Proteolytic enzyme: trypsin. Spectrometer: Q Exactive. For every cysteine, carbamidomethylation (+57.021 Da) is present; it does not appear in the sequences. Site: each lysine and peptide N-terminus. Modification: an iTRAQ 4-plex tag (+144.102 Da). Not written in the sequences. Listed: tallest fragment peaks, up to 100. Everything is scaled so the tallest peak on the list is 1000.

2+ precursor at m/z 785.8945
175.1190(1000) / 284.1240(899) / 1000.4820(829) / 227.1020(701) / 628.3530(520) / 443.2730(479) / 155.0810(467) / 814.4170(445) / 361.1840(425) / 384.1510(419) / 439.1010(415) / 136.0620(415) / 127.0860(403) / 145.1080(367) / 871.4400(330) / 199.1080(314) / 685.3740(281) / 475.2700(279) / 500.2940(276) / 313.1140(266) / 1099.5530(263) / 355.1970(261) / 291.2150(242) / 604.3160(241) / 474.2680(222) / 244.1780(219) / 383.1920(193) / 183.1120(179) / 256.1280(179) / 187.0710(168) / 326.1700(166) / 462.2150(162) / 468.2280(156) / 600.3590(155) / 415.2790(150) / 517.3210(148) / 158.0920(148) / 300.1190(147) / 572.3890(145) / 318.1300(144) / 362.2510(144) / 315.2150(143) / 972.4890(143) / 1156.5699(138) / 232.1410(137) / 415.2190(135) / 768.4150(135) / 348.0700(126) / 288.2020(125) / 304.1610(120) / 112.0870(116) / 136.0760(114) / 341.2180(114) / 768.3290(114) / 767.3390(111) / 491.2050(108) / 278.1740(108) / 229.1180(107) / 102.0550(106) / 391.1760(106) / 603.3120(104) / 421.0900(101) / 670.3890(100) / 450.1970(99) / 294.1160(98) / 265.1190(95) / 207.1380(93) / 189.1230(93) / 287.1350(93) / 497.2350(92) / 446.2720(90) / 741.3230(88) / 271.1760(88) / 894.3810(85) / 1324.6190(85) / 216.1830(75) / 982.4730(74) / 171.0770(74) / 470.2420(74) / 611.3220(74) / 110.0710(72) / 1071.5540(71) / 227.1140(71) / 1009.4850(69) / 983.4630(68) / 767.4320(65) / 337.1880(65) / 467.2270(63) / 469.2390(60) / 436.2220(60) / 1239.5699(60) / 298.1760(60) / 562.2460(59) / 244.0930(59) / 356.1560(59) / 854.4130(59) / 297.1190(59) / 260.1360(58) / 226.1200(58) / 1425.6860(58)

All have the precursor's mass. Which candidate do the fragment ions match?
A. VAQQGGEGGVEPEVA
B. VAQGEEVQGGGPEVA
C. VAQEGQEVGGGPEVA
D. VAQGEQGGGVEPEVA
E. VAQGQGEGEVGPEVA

Answer E: VAQGQGEGEVGPEVA. Matched b and y fragment ions: 10 for A, 8 for B, 7 for C, 9 for D and 13 for E.

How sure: confident, 99%
Assignments:
102.0550,Imm-E
145.1080,intact tag
189.1230,y(2)
216.1830,a(1)
244.0930,internal-GEG
244.1780,b(1)
284.1240,internal-GPE
315.2150,b(2)
326.1700,internal-PEV
383.1920,internal-EVGP
415.2190,y(4)
415.2790,a(3)
443.2730,b(3)
500.2940,b(4)
600.3590,a(5)
611.3220,b(5)-NH3
628.3530,b(5)
685.3740,b(6)
814.4170,b(7)
854.4130,b(8)-NH3
871.4400,b(8)
972.4890,a(9)
982.4730,b(9)-H2O
983.4630,b(9)-NH3
1000.4820,b(9)
1071.5540,a(10)
1099.5530,b(10)
1156.5699,b(11)